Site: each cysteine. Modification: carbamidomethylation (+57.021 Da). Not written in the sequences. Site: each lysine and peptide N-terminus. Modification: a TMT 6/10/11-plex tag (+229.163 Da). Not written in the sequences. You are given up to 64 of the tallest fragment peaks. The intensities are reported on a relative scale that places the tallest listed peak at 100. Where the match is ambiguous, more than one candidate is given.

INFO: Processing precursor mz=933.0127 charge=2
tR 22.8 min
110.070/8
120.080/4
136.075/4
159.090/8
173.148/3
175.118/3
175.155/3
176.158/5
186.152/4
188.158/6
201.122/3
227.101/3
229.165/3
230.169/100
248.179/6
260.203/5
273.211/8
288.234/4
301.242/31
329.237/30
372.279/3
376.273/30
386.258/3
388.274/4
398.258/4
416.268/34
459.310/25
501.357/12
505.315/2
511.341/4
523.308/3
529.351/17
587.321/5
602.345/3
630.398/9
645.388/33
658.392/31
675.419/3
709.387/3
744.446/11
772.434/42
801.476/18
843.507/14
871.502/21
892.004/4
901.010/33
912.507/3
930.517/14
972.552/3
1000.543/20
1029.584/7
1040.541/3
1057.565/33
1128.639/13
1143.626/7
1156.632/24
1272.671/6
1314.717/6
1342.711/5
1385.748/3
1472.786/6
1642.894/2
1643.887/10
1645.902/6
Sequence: VSLENVEGVWM(+15.99)K
P(correct): 99%
Mods: oxidation on M11
Elemental formula: C78[13C]8H139N17[15N]2O24S
Explained intensity: 84%
Cleavages seen: 11 of 11
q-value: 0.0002
Neutral mass: 1864.011 Da
Residues the ladder does not order: none
Peak labels:
m/z 376.273: y1
m/z 523.308: y2
m/z 709.387: y3
m/z 329.237: b1
m/z 416.268: b2
m/z 529.351: b3
m/z 658.392: b4
m/z 772.434: b5
m/z 871.502: b6
m/z 1000.543: b7
m/z 1057.565: b8
m/z 1156.632: b9
m/z 1342.711: b10
m/z 459.310: y2-CH4SO
m/z 645.388: y3-CH4SO
m/z 801.476: y5-CH4SO
m/z 930.517: y6-CH4SO
m/z 1029.584: y7-CH4SO
m/z 1143.626: y8-CH4SO
m/z 1272.671: y9-CH4SO
m/z 1385.748: y10-CH4SO
m/z 1472.786: y11-CH4SO
m/z 398.258: b2-H2O
m/z 511.341: b3-H2O
m/z 1040.541: b8-NH3
m/z 301.242: a1
m/z 388.274: a2
m/z 501.357: a3
m/z 630.398: a4
m/z 843.507: a6
m/z 972.552: a7
m/z 1128.639: a9
m/z 1314.717: a10
m/z 901.010: precursor-CH4SO 2+
m/z 201.122: int(SL)
m/z 159.090: immonium W
m/z 230.169: cleaved tag

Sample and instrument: Enzymatic digestion was performed using trypsin. Fragmentation | HCD.